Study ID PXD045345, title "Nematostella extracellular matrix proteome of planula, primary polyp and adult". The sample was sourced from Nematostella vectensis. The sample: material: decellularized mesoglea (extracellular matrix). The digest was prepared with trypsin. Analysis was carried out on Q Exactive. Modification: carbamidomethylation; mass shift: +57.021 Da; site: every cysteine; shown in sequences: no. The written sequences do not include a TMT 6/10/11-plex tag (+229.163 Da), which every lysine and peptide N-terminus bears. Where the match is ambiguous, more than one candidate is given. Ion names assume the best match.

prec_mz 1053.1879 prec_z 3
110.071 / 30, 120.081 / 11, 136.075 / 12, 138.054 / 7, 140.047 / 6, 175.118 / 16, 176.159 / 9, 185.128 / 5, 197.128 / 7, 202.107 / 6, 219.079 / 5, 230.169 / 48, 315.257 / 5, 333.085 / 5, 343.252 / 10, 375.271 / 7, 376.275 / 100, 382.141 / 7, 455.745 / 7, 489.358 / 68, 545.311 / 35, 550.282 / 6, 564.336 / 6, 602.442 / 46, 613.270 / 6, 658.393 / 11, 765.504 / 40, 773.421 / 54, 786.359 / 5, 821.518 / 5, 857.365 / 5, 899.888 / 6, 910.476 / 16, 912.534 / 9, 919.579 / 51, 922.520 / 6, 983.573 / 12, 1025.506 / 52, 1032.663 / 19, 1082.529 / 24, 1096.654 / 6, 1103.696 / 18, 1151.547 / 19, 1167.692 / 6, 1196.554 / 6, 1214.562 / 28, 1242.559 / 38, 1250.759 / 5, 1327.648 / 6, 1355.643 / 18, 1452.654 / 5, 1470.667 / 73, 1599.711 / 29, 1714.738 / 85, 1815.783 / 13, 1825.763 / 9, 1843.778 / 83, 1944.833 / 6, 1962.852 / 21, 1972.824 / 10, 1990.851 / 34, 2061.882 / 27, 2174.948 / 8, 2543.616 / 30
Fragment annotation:
| m/z | ion |
|---|---|
| 376.275 | y1+ +K |
| 489.358 | y2+ +I |
| 602.442 | y3+ +L |
| 765.504 | y4+ +Y |
| 912.534 | y5+ +M[+15.9949] |
| 983.573 | y6+ +A |
| 1096.654 | y7+ +L |
| 1167.692 | y8+ +A |
| 343.252 | b1+ +L |
| 545.311 | b3+ +SD |
| 658.393 | b4+ +I |
| 773.421 | b5+ +D |
| 910.476 | b6+ +H |
| 455.745 | b6++ |
| 1025.506 | b7+ +D |
| 1082.529 | b8+ +G |
| 1242.559 | b9+ +C |
| 1355.643 | b10+ +L |
| 1470.667 | b11+ +D |
| 1599.711 | b12+ +E |
| 1714.738 | b13+ +D |
| 1843.778 | b14+ +E |
| 1990.851 | b15+ +F |
| 2061.882 | b16+ +A |
| 2174.948 | b17+ +L |
| 919.579 | y6-CH4SO+ |
| 1032.663 | y7-CH4SO+ |
| 1103.696 | y8-CH4SO+ |
| 1250.759 | y9-CH4SO+ |
| 1452.654 | b11-H2O+ |
| 1825.763 | b14-H2O+ |
| 1972.824 | b15-H2O+ |
| 315.257 | a1+ |
| 1214.562 | a9+ |
| 1327.648 | a10+ |
| 1815.783 | a14+ |
| 1962.852 | a15+ |
| 185.128 | internal AL |
| 219.079 | internal AM[+15.9949] |
| 333.085 | internal DGC |
| 382.141 | internal AM[+15.9949]Y |
| 110.071 | Imm-H |
| 120.081 | Imm-F |
| 136.075 | Imm-Y |
| 230.169 | cleaved tag |
Best candidate: LSDIDHDGCLDEDEFALAM[+15.9949]YLIK, probability 99%
Mods: oxidation on M19 | Chemical formula: C133[13C]8H219N29[15N]2O46S2 | Intensity explained: 88% | Cleavages seen: 21 of 22 | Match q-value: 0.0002 | Source protein: Uncharacterized protein (NEMVEDRAFT_v1g158412, A7RGP8) | Order not fixed by the main ion series: S2-D3